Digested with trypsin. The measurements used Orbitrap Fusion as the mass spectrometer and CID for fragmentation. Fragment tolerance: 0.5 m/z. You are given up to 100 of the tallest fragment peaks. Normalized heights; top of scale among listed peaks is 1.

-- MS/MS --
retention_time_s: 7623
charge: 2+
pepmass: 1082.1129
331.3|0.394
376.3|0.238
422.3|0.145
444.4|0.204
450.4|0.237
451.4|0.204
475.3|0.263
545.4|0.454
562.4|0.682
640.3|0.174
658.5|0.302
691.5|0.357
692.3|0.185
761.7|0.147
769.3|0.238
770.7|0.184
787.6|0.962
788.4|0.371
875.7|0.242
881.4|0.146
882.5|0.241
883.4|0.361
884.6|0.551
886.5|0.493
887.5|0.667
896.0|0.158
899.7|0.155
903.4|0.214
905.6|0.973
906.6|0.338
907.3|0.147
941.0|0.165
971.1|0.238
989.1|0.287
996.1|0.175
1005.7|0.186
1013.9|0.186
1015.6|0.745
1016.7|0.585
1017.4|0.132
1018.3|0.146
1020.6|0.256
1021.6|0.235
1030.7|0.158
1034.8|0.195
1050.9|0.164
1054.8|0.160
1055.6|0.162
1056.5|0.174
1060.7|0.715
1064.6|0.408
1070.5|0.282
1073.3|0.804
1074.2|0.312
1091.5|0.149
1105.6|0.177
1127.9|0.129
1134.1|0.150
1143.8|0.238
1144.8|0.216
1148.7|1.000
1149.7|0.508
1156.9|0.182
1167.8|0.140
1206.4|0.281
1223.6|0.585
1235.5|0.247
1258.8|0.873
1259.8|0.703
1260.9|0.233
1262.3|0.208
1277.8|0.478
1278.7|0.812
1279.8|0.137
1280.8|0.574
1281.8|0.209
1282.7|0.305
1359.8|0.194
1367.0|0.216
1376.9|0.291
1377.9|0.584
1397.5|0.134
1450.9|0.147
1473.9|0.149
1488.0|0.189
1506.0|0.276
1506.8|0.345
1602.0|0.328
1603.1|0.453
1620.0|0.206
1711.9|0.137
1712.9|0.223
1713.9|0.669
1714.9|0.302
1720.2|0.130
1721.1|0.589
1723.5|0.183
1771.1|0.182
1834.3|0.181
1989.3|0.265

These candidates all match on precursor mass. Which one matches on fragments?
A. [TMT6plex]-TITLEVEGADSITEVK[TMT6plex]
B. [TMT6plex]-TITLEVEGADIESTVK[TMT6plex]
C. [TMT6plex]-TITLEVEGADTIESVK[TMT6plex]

C = [TMT6plex]-TITLEVEGADTIESVK[TMT6plex].

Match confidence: near certain
Peaks accounted for:
y1 376.3
y2 475.3
y3 562.4
y4 691.5
y6 905.6
y7 1020.6
y8 1091.5
y9 1148.7
y10 1277.8
y11 1376.9
b1 331.3
b2 444.4
b3 545.4
b4 658.5
b5 787.6
b6 886.5
b7 1015.6
b9 1143.8
b10 1258.8
b11 1359.8
b13 1602.0
p-H2O^2 1073.3
y4+i 692.3
b5+i 788.4
y6+i 906.6
b7+i 1016.7
b9+i 1144.8
y9+i 1149.7
b10+i 1259.8